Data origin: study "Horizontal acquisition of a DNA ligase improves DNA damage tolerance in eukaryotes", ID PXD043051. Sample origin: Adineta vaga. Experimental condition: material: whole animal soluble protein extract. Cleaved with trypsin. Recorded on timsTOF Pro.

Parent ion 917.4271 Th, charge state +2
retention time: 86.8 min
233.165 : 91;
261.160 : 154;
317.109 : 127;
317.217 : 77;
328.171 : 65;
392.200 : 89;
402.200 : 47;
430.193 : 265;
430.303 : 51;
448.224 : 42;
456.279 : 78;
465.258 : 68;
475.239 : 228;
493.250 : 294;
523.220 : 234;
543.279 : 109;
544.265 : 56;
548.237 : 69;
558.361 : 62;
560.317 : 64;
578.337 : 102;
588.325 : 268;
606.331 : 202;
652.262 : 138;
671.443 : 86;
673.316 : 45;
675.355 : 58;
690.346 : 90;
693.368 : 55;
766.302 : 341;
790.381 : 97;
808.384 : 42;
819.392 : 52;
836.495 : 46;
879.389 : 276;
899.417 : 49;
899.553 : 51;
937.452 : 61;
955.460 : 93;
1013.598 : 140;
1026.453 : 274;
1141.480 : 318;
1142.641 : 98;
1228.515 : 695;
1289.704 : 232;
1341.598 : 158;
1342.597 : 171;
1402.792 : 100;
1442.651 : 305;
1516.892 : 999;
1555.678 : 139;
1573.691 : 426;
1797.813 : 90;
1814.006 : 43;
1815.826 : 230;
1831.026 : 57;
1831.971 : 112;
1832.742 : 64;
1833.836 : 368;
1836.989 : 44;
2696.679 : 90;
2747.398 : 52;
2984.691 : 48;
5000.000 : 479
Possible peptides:
- FIMTLSDFLNEC[+57.0215]ESK | 99%
Modifications: carbamidomethylation on C12
Calculated mass: 1832.8325 Da
Precursor error: +3.9 ppm
Backbone bonds with an ion: 10 of 14
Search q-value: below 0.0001
Order not shown by the fragments: F1-I2, C12-K15
Fragment matches:
y4 523.22
y5 652.26
y6 766.30
y7 879.39
y8 1026.45
y9 1141.48
y10 1228.52
y11 1341.60
y12 1442.65
y13 1573.69
b2 261.16
b3 392.20
b4 493.25
b5 606.33
b6 693.37
b7 808.38
b8 955.46
y13-H2O 1555.68
b4-H2O 475.24
b5-H2O 588.33
b6-H2O 675.36
b7-H2O 790.38
b8-H2O 937.45
a2 233.17
a5 578.34
precursor 1833.84
y11 13C 1342.60
Probably co-isolated: NSDIIFENDILQIGIK [z=2] - b3 317.11, y3 317.22, b4 430.19, y4 430.30, b5 543.28, y5 558.36, y6 671.44, b6 690.35, b7 819.39, y8 899.55, y9 1013.60, y10 1142.64, y11 1289.70, y12 1402.79